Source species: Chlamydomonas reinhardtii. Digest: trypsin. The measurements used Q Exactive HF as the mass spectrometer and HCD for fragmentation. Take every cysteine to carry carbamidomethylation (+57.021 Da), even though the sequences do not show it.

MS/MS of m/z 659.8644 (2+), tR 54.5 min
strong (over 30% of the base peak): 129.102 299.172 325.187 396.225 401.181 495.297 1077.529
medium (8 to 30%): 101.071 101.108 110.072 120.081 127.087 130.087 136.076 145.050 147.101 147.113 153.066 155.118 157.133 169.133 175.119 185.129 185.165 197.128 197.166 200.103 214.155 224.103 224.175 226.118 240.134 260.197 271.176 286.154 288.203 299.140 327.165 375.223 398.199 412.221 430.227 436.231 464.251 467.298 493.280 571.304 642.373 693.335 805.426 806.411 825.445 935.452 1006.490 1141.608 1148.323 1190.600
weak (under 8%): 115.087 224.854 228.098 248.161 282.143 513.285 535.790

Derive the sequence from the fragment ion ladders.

Converting the precursor at m/z 659.8644 (2+) to neutral mass gives 1317.714 Da.

The y ions, taken from the C-terminus, build up from water plus a proton (19.018):
y1 175.119: +156.101 = R
y3 436.231: +261.112 = tentatively F + N, order unknown
y5 693.335: +257.104 = tentatively A + W, or E + Q, order unknown
y6 806.411: +113.076 = L/I
y7 935.452: +129.041 = E
y8 1006.490: +71.038 = A
y9 1077.529: +71.039 = A
y10 1190.600: +113.071 = L/I
Gap from the last y ion to MH+: 128.12 = K

These singly charged ions give only part of the sequence: KLAAEL[257.104 Da][261.112 Da]R. L stands for leucine or isoleucine, which have the same mass.

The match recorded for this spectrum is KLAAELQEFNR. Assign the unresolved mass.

257.104 = QE (calculated 257.101)
261.112 = FN (calculated 261.111)
Whole peptide: calculated 1317.704 Da, measured 1317.714.

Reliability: 0.90
Peak identities:
175.119  y1
436.231  y3
693.335  y5
806.411  y6
935.452  y7
1006.490  y8
1077.529  y9
1190.600  y10
224.175  b2-H2O
495.297  b5-H2O
101.108  a1
101.071  imm Q
120.081  imm F